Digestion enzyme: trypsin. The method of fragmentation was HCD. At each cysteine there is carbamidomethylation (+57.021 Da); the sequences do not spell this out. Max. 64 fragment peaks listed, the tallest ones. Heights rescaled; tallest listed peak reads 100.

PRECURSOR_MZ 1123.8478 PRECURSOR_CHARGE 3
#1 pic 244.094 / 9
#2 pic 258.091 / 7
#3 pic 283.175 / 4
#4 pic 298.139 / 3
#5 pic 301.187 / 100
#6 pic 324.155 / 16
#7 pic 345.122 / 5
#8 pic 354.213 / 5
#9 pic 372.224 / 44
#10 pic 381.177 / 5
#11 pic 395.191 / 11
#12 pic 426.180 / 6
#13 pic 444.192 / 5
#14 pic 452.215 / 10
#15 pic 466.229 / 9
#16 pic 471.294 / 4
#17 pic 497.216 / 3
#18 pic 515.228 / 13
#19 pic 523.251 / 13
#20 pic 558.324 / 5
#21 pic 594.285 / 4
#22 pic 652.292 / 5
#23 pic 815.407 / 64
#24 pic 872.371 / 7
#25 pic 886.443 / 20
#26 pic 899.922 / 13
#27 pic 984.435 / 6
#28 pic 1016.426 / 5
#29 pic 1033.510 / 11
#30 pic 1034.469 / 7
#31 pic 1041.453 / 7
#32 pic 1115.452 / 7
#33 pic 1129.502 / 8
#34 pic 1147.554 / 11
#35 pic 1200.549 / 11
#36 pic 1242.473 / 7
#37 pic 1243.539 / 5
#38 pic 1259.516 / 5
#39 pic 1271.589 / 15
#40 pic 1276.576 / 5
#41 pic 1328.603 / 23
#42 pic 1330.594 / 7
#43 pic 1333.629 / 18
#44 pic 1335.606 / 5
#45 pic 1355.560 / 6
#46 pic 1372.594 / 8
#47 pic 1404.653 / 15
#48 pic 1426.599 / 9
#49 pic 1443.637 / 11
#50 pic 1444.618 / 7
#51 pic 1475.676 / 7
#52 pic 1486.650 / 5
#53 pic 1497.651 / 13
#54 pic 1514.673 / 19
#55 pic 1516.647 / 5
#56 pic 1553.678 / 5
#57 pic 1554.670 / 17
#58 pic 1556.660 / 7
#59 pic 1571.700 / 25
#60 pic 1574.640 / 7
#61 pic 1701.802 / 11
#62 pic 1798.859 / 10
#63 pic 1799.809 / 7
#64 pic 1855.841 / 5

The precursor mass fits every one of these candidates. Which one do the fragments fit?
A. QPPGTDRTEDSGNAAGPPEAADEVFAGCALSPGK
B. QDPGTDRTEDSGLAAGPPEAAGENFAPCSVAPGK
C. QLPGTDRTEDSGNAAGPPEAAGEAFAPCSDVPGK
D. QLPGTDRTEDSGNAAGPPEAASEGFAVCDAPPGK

Choice B, QDPGTDRTEDSGLAAGPPEAAGENFAPCSVAPGK. A count of matched b and y ions gives 5 for A, 22 for B, 3 for C and 4 for D.

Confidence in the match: 0.99
Ions assigned:
b2: 244.094
PC internal: 258.091
y3-H2O: 283.175
PEA internal: 298.139
y3: 301.187
PPE internal: 324.155
PCS internal: 345.122
y4-H2O: 354.213
y4: 372.224
GPPE internal: 381.177
PPEA internal: 395.191
PCSV internal: 444.192
PPEAA internal: 466.229
y5: 471.294
PCSVA internal: 515.228
PPEAAG internal: 523.251
y6: 558.324
y8: 815.407
y9: 886.443
y18^2: 899.922
y10: 1033.510
b10: 1115.452
y11: 1147.554
b12-NH3: 1242.473
b12: 1259.516
y13: 1333.629
b13-NH3: 1355.560
b13: 1372.594
y14: 1404.653
b14-NH3: 1426.599
b14: 1443.637
y15: 1475.676
b15-NH3: 1497.651
b15: 1514.673
b16-H2O: 1553.678
b16-NH3: 1554.670
b16: 1571.700
y17: 1701.802
y18: 1798.859
y19: 1855.841